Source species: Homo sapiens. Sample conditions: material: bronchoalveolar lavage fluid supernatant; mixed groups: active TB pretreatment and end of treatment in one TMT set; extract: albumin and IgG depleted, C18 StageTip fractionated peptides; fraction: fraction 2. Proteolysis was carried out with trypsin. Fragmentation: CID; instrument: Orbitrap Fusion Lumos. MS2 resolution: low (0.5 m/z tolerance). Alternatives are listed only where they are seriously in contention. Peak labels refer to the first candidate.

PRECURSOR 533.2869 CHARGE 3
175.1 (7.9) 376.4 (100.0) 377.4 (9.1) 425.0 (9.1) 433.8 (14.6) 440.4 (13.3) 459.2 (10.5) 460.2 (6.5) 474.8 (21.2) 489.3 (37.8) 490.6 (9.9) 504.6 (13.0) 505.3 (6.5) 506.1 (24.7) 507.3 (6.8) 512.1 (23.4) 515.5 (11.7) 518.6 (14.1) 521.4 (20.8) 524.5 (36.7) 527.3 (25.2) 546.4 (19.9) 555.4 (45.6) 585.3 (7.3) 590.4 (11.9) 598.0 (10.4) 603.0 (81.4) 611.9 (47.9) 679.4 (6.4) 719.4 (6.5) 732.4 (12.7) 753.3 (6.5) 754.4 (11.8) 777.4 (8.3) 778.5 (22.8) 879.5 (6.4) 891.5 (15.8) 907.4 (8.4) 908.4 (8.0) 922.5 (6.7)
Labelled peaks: y1 +K[TMT6plex] at 376.4, y2 +L at 489.3, y3 +T at 590.4, y4 +E at 719.4, y5(2+) +M[Oxidation] at 433.8, b5 at 585.3, b6 +F at 732.4, b7 +M[Oxidation] at 879.5, b7(2+) at 440.4, b8(2+) +E at 504.6, b9(2+) +T at 555.4, b10(2+) +L at 611.9, y5-18(2+) at 425.0, b9-18(2+) at 546.4, b10-18(2+) at 603.0, parent-18(3+) at 527.3, y1 M+1 at 377.4
Assignment: AREDIFM[Oxidation]ETLK[TMT6plex]
Confidence in the match: 0.99
PTMs: oxidation on M7 and a TMT 6/10/11-plex tag on K11 | Elemental formula: C67[13C]4H117N16[15N]O22S | Protein match: Zinc-alpha-2-glycoprotein (AZGP1, P25311) | Position in protein: 92-102 | Organism: Homo sapiens